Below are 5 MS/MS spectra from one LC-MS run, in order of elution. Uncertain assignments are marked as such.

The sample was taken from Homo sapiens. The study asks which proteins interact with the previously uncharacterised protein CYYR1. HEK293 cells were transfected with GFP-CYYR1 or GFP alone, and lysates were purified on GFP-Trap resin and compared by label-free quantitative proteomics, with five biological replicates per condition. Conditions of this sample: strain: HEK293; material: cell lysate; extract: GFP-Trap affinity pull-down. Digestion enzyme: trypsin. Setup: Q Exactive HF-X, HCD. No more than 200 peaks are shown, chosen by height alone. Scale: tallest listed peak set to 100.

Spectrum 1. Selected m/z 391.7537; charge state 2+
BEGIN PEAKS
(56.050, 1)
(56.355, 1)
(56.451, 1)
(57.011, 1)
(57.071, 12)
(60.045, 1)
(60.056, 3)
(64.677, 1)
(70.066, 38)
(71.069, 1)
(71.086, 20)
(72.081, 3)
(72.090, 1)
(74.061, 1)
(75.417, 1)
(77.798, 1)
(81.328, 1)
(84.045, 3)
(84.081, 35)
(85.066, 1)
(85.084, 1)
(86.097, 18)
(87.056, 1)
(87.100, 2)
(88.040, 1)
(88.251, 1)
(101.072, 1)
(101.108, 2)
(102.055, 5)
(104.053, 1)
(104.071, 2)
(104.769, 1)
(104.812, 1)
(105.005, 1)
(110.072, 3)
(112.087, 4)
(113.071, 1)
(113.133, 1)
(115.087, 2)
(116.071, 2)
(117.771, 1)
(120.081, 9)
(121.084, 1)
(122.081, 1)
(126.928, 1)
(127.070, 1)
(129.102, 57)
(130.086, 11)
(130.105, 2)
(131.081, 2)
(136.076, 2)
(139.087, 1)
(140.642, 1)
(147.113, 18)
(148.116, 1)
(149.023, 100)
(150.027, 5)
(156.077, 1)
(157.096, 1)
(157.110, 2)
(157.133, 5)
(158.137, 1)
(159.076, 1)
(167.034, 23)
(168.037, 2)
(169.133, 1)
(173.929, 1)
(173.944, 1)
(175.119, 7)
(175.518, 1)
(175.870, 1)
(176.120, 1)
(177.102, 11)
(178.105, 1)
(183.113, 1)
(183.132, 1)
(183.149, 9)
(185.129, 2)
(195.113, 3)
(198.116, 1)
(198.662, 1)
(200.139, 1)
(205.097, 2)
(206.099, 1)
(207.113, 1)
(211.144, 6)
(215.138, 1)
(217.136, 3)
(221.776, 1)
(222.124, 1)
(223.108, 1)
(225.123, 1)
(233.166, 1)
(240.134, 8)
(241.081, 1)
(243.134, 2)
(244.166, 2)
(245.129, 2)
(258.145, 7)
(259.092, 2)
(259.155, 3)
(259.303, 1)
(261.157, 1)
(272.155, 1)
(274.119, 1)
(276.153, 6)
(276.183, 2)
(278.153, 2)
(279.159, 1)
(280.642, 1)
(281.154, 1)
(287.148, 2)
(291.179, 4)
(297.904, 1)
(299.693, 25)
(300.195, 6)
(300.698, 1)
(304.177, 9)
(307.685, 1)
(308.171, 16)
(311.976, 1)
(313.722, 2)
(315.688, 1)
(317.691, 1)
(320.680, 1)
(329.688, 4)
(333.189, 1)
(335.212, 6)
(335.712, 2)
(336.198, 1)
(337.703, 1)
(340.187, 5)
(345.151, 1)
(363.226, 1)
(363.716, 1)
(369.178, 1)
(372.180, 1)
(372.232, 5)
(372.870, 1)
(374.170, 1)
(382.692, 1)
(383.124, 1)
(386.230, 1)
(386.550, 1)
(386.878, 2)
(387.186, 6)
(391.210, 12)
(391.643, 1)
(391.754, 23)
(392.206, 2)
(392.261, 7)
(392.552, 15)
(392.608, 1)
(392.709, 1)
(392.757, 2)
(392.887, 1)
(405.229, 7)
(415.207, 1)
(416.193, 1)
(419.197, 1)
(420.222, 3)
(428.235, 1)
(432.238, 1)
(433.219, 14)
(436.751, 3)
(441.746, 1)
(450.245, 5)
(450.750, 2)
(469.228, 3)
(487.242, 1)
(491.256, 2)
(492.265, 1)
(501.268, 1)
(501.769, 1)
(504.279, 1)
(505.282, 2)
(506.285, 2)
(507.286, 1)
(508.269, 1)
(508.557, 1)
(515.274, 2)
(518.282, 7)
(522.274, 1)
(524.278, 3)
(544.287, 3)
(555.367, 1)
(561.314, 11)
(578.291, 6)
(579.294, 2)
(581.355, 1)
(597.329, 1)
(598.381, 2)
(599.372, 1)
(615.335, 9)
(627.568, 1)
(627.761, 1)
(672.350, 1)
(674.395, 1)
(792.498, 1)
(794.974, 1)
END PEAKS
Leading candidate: no confident match
Observed mass: 781.493 Da

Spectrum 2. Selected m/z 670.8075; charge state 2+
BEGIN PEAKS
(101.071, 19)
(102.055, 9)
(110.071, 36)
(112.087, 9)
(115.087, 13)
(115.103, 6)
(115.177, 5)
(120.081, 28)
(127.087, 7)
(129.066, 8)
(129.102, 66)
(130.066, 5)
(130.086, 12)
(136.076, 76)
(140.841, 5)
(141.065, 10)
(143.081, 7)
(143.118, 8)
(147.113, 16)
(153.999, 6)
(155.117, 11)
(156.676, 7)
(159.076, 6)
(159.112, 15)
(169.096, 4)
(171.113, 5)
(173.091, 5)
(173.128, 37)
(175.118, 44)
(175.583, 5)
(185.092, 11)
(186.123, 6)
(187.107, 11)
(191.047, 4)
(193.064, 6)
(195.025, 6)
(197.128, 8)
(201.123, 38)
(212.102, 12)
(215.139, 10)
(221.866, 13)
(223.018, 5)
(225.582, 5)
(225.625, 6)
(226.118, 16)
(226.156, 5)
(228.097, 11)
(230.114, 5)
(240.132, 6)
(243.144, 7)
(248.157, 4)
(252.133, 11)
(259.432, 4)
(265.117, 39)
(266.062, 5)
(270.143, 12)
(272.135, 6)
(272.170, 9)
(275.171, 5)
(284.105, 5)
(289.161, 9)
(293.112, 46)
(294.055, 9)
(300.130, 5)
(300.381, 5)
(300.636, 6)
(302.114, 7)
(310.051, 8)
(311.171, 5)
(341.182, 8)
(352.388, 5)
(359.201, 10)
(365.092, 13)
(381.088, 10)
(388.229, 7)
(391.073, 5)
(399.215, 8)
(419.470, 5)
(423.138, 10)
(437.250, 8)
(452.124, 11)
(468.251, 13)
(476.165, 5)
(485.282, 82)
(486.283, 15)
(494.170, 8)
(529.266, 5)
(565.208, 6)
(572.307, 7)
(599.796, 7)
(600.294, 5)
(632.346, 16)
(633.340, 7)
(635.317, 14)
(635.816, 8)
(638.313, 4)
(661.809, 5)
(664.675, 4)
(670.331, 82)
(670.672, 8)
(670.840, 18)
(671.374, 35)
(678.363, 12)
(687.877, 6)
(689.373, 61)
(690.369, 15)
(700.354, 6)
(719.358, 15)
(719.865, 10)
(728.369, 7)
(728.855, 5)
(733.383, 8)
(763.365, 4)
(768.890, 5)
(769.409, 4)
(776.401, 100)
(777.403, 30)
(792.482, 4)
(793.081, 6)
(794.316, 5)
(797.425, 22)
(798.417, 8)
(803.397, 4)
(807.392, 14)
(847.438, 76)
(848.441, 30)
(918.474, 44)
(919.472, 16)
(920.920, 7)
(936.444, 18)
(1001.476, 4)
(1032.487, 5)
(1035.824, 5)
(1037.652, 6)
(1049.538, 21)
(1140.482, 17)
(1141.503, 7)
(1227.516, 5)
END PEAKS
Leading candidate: unknown
Observed mass: 1339.600 Da

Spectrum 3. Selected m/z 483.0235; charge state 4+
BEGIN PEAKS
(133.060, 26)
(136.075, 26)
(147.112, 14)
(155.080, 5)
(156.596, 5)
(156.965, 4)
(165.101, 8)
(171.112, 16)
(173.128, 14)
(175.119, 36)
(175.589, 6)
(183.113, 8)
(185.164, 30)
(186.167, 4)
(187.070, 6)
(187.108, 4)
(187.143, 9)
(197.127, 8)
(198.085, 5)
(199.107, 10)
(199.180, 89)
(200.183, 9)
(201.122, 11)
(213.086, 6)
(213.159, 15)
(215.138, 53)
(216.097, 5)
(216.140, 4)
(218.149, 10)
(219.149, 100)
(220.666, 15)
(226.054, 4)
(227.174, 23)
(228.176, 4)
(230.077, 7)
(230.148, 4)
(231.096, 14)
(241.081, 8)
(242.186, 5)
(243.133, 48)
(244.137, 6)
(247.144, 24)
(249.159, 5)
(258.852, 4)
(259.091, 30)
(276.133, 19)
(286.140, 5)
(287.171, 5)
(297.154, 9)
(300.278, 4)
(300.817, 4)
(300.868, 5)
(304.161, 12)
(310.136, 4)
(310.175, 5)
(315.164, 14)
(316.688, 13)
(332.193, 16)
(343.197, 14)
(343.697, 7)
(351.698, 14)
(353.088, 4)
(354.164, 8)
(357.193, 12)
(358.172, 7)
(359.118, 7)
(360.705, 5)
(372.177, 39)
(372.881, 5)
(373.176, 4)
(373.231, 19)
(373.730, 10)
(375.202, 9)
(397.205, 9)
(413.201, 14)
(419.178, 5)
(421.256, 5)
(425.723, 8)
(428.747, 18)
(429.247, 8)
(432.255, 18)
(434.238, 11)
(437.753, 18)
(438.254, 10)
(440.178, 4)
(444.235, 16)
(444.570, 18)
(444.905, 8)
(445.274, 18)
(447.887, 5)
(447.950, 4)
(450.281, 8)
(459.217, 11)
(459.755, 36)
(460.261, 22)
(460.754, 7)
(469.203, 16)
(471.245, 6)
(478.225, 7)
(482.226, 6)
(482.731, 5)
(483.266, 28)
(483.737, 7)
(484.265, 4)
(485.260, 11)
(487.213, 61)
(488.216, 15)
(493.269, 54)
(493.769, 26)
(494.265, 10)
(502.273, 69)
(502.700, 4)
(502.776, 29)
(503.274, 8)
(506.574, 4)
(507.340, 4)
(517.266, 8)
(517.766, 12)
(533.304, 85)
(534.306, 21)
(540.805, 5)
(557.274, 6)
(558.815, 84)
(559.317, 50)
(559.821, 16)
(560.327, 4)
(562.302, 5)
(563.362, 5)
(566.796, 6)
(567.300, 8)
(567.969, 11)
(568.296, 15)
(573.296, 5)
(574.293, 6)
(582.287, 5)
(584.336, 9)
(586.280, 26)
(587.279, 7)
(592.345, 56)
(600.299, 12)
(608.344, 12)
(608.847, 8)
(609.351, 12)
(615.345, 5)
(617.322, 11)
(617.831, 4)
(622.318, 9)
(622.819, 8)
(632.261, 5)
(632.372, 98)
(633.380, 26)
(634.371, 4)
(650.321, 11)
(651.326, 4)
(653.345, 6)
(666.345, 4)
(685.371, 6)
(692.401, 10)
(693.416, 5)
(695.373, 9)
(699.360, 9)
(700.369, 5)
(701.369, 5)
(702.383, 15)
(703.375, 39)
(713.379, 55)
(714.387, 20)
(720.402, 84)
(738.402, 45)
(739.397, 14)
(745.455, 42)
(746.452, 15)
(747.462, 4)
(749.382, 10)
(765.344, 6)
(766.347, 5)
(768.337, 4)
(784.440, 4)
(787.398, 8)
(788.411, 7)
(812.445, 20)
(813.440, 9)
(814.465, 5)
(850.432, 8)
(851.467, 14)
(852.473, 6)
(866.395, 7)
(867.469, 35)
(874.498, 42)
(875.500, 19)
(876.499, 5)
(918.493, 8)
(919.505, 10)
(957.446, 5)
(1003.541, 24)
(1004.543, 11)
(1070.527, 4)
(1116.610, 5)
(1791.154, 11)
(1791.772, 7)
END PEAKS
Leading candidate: not identified
Observed mass: 1928.065 Da
Some peaks fit a peptide that may have been co-isolated: VFQFLNAK (2+, m/z 483.77): y(1) 147.112, y(2) 218.149, b(2) 247.144, y(3) 332.193, b(3) 375.202, y(4) 445.274, y(5) 592.345, y(6) 720.402, y(7) 867.469

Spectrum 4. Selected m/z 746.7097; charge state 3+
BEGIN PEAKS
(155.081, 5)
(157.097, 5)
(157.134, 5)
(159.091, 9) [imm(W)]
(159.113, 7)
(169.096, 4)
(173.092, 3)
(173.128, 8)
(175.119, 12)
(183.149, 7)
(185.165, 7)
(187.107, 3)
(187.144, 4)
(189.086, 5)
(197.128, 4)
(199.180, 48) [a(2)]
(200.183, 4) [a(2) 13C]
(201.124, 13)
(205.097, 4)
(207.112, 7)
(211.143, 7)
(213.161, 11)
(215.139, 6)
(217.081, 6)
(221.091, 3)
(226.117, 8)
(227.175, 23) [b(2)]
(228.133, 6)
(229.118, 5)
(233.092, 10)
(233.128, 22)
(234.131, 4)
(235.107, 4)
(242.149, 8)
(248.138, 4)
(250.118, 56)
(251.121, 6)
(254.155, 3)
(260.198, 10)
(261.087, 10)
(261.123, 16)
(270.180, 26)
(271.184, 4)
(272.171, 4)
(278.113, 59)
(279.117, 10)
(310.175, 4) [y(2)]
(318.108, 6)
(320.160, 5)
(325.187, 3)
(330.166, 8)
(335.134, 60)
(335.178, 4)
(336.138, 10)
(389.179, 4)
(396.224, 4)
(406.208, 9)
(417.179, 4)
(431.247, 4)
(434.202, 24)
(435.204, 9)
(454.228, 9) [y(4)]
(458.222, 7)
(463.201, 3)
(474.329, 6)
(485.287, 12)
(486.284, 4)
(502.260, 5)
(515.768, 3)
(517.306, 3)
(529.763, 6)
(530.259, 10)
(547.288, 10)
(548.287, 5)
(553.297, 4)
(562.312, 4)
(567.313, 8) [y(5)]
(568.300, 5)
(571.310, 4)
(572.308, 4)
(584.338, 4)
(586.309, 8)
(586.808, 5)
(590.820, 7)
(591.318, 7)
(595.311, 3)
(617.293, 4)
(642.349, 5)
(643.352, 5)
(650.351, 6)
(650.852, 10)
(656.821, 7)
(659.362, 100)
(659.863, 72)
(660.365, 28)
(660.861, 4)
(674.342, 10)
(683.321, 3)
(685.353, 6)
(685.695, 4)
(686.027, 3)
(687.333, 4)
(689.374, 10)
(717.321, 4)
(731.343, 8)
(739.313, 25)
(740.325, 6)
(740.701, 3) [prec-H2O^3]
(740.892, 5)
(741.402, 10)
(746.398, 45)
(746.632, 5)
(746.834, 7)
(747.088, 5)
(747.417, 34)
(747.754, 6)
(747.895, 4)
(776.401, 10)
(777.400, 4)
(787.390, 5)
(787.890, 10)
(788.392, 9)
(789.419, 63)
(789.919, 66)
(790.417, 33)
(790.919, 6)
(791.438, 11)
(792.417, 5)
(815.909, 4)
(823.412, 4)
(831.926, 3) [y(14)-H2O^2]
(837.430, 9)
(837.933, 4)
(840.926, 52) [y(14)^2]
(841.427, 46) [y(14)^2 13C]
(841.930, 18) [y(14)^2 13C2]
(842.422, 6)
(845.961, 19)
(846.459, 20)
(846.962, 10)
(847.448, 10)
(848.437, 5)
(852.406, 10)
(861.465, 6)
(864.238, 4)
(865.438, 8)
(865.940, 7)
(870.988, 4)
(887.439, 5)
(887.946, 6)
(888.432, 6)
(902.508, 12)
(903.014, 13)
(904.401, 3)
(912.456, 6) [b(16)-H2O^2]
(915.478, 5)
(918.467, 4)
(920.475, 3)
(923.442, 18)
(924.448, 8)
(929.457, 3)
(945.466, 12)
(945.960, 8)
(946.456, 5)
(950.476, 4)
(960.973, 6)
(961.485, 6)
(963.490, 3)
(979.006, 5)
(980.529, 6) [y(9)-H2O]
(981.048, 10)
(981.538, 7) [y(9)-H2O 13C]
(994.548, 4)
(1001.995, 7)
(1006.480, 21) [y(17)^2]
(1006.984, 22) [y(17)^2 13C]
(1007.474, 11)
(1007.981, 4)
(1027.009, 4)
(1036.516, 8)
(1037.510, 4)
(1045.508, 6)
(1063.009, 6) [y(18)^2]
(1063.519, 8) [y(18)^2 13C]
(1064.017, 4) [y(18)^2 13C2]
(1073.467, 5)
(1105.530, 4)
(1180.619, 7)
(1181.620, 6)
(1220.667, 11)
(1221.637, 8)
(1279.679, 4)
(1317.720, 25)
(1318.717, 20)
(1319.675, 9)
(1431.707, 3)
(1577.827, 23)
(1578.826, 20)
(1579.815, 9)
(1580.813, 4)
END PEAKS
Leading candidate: ILSEDPRWQDANFVLGSYK, probability 0.60
Observed mass: 2237.107 Da
Another precursor seems to contribute: NYGVIIPYPPSNRYETLLK (3+, m/z 746.40): y(2) 260.198, b(2) 278.113, b(3) 335.134, b(4) 434.202, y(4) 474.329, b(5) 547.288, y(10) 1220.667, y(11) 1317.720, y(13) 1577.827

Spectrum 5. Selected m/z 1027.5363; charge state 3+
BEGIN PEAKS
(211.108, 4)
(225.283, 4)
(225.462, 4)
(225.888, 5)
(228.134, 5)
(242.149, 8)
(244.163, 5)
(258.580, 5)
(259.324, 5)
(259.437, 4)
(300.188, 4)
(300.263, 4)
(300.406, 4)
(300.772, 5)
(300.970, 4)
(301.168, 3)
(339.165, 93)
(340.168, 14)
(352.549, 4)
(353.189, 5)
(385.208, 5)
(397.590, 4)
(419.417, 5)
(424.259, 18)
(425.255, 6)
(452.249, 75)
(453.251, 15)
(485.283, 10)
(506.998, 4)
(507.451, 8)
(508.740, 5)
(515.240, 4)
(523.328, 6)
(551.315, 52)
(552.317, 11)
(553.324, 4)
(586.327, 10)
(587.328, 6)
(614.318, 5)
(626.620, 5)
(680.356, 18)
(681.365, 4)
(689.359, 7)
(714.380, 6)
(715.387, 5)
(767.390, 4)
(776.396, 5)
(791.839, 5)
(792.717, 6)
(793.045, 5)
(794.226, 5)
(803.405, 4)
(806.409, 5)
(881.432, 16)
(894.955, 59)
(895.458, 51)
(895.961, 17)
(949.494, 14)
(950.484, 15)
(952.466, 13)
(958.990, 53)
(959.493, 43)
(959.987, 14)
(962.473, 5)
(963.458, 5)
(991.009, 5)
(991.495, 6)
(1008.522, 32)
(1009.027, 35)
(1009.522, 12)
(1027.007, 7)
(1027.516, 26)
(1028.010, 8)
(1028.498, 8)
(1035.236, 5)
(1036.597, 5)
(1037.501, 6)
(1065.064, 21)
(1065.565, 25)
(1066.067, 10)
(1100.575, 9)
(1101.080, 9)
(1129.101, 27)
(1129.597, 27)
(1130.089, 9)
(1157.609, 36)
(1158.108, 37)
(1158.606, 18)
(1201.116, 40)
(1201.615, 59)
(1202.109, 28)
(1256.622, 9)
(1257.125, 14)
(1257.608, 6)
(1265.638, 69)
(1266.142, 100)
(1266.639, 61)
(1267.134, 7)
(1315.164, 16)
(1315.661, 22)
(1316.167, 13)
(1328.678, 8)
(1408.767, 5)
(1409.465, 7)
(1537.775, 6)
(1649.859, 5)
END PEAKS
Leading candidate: no peptide assigned
Observed mass: 3079.587 Da